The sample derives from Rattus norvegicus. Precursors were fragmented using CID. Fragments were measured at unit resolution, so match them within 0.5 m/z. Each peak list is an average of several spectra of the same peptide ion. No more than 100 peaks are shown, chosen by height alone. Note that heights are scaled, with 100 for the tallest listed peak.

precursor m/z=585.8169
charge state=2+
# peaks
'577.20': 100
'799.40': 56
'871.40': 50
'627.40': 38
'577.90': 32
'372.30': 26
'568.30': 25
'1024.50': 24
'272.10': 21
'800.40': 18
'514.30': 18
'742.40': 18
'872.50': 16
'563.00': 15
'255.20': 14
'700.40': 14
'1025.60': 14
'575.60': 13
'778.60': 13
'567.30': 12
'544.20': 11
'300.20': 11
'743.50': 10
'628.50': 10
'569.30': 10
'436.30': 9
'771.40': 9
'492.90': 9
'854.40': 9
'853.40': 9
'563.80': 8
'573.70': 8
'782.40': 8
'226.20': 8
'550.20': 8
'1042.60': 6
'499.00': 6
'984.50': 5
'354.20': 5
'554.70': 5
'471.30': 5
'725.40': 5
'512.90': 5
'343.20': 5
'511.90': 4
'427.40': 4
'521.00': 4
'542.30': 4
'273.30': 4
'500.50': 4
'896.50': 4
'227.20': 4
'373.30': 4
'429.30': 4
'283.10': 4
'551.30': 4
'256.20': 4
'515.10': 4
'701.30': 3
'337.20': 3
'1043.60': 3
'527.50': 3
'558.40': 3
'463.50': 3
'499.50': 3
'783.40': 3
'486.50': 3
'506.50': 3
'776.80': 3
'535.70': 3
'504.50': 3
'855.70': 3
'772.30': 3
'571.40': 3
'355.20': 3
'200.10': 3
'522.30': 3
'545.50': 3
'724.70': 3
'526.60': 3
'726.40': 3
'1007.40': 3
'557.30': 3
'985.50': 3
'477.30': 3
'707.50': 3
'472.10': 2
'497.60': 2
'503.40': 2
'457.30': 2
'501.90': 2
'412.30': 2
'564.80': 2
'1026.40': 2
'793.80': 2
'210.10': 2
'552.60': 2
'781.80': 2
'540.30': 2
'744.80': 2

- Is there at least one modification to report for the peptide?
  The answer is no.

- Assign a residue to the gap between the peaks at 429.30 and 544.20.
  The interval measures 114.90 and matches aspartate (D), residue mass 115.03.

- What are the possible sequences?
  WLEDRVPQK (firm)

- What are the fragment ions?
  372.30 is y3, 471.30 is y4, 627.40 is y5, 742.40 is y6, 871.40 is y7, 436.30 is y7 2+, 984.50 is y8, 492.90 is y8 2+, 300.20 is b2, 429.30 is b3, 544.20 is b4, 700.40 is b5, 799.40 is b6, 896.50 is b7, 1024.50 is b8, 354.20 is y3-H2O, 725.40 is y6-NH3, 853.40 is y7-H2O, 854.40 is y7-NH3, 782.40 is b6-NH3, 272.10 is a2, 771.40 is a6, 577.20 is p-H2O 2+, 373.30 is y3 M+1, 628.50 is y5 M+1, 701.30 is b5 M+1, 726.40 is y6-NH3 M+1, 743.50 is y6 M+1, 783.40 is b6-NH3 M+1, 800.40 is b6 M+1, 872.50 is y7 M+1, 985.50 is y8 M+1, 1025.60 is b8 M+1